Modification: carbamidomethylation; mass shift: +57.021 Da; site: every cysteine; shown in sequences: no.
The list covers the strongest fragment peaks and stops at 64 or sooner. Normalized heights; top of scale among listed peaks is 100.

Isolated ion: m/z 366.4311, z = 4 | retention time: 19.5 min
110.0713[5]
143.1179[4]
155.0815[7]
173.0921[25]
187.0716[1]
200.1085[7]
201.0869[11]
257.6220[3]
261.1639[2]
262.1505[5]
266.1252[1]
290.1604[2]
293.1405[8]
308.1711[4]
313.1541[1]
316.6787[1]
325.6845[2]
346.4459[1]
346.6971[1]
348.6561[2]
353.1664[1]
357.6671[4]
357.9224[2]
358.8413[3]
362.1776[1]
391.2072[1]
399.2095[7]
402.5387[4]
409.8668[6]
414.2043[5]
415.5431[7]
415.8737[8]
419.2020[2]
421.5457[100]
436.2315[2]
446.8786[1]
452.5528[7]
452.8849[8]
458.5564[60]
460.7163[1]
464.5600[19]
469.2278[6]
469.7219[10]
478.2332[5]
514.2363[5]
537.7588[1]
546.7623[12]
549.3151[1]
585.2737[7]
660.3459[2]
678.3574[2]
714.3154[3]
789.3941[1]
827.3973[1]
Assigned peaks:
Imm-H	110.07
a2+	173.09
int EG	187.07
y3++	200.11
b2+	201.09
y4++	257.62
y2+	262.15
int HQ	266.13
y5++	293.14
int GLH	308.17
y6-H2O++	348.66
parent-NH3++++	362.18
y3+	399.21
y10+++	402.54
y7++	414.20
y11+++	421.55
int GLHQ	436.23
y12+++	464.56
y8-H2O++	469.23
y8-NH3++	469.72
y8++	478.23
y4+	514.24
y9-H2O++	537.76
y9++	546.76
y5+	585.27
y6+	714.32
y7+	827.40
Proposed peptide: AEGLHQLEADHSR [very strong]
Mods: none; Mass error: -0.5 ppm; Explained intensity: 65%; Bond coverage: 11 of 12; Observed mass: 1461.695 Da

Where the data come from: Recorded for this sample: run type: standard. Fragmentation was done with HCD. These are synthetic peptides, not a digest.